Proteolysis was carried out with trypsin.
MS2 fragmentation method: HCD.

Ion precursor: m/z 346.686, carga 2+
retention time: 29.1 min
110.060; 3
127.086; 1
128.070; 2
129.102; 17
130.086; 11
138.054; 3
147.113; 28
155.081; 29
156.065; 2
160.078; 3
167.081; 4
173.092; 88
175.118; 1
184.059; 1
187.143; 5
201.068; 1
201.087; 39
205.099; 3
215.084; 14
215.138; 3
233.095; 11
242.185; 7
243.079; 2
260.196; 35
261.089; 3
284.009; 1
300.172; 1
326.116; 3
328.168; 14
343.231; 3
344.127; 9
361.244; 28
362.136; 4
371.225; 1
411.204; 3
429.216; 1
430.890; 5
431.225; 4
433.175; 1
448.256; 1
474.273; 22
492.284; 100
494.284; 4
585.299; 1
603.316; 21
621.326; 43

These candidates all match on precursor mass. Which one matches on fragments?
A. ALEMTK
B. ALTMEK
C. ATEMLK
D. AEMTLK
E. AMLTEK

Answer: D

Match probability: 0.99
Peak assignments:
- 147.11: y_1 +K
- 260.20: y_2 +L
- 361.24: y_3 +T
- 492.28: y_4 +M
- 621.33: y_5 +E
- 201.09: b_2 +AE
- 433.18: b_4 +MT
- 129.10: y_1-H2O
- 130.09: y_1-NH3
- 242.19: y_2-H2O
- 343.23: y_3-H2O
- 474.27: y_4-H2O
- 603.32: y_5-H2O
- 173.09: a_2
- 187.14: int(TL-CO)
- 205.10: int(MT-CO)
- 215.08: int(MT-H2O)
- 215.14: int(TL)
- 233.10: int(MT)
- 243.08: int(EM-H2O)
- 261.09: int(EM)
- 344.13: int(EMT-H2O)
- 362.14: int(EMT)